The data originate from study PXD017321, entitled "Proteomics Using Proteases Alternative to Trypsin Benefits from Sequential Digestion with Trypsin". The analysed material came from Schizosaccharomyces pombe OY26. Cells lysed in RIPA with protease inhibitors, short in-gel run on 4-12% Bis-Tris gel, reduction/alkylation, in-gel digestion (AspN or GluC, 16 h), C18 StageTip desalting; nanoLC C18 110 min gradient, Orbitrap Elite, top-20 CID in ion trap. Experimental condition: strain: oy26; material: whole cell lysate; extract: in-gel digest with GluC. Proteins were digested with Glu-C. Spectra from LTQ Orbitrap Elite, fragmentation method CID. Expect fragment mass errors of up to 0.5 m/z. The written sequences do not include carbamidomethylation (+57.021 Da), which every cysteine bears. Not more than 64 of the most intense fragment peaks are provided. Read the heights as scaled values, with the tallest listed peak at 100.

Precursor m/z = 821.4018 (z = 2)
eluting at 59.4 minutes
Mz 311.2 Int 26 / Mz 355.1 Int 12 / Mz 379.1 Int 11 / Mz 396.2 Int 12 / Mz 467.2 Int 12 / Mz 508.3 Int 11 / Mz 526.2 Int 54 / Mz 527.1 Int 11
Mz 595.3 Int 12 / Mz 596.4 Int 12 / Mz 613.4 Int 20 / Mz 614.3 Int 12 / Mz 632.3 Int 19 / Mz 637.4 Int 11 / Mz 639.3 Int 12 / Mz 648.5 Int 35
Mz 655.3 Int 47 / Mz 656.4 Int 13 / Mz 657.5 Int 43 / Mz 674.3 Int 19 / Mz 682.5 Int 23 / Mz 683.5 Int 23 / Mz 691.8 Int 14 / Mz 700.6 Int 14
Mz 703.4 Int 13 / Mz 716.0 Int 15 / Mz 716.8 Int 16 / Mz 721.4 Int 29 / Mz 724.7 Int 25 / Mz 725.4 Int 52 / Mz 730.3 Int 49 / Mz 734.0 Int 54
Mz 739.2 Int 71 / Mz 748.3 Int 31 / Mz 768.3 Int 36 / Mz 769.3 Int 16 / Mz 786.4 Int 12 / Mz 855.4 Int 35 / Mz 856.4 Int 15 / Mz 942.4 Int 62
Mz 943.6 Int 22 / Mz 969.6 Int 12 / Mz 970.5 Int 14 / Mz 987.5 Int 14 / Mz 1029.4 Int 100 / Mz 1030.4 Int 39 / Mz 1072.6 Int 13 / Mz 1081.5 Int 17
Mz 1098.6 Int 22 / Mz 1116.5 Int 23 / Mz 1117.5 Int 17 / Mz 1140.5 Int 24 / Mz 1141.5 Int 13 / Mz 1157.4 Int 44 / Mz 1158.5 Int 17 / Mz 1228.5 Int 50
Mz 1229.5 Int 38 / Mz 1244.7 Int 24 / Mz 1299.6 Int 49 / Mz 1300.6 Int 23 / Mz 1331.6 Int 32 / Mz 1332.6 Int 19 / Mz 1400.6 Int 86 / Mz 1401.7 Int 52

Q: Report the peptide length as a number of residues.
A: 15 residues in total.

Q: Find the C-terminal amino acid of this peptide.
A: E (glutamate).

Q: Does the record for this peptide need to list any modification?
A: None.

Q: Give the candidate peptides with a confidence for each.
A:
1. LQTAAQSSSLEKSYE, 0.99

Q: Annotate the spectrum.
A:
- y9, 1029.4
- y13, 1400.6
- y8, 942.4
- y4, 526.2
- y13 iso1, 1401.7
- y11, 1228.5
- y12, 1299.6
- y5, 655.3
- y10, 1157.4
- y9 iso1, 1030.4
- y11 iso1, 1229.5
- y6, 768.3
- y7, 855.4
- b13, 1331.6
- y2, 311.2
- y10-NH3, 1140.5
- b12, 1244.7
- y12 iso1, 1300.6
- b11, 1116.5
- b6, 613.4
- b13 iso1, 1332.6
- b11 iso1, 1117.5
- y10 iso1, 1158.5
- b10, 987.5
- y10-NH3 iso1, 1141.5
- y5 iso1, 656.4
- b6-H2O, 595.3
- b4-H2O, 396.2
- b5-H2O, 467.2
- y4 iso1, 527.1

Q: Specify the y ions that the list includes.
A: y2, y4, y5, y6, y7, y8, y9, y10, y11, y12 and y13.